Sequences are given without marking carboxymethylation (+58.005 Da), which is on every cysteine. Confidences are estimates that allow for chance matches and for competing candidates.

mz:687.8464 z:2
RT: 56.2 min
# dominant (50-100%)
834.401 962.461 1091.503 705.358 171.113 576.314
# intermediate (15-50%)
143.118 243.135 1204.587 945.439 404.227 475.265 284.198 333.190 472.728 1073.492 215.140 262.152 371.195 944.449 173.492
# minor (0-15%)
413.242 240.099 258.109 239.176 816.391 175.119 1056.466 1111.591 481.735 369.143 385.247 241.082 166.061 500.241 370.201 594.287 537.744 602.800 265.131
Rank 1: AVLEQEETAAASR [almost certain, 99%]
Molecular formula: C56H95N17O23 | Calculated monoisotopic mass: 1373.6787 Da | Error: -0.3 ppm | Backbone bonds with an ion: 11 of 12 | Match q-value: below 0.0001 | Protein match: Band 4.1-like protein 3 (EPB41L3, Q9Y2J2) | Protein's organism: Homo sapiens
Matched peaks:
mz,ion
175.119,y1 +R
262.152,y2 +S
333.190,y3 +A
404.227,y4 +A
475.265,y5 +A
576.314,y6 +T
705.358,y7 +E
834.401,y8 +E
962.461,y9 +Q
481.735,y9++
1091.503,y10 +E
1204.587,y11 +L
602.800,y11++
171.113,b2 +AV
284.198,b3 +L
413.242,b4 +E
816.391,y8-H2O
944.449,y9-H2O
945.439,y9-NH3
472.728,y9-H2O++
1073.492,y10-H2O
537.744,y10-NH3++
594.287,y11-NH3++
143.118,a2
385.247,a4
215.140,int. LE-CO
240.099,int. EQ-H2O
243.135,int. LE
258.109,int. EQ
371.195,int. LEQ
500.241,int. LEQE

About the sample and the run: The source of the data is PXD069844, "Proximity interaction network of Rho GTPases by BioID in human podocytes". The sample material stems from Homo sapiens. Conditions of this sample: material: immortalized podocytes, streptavidin pulldown; treatment: BioID bait Cdc42; genotype: wild type. The proteins had been digested by trypsin. The instrument in this experiment was Orbitrap Fusion.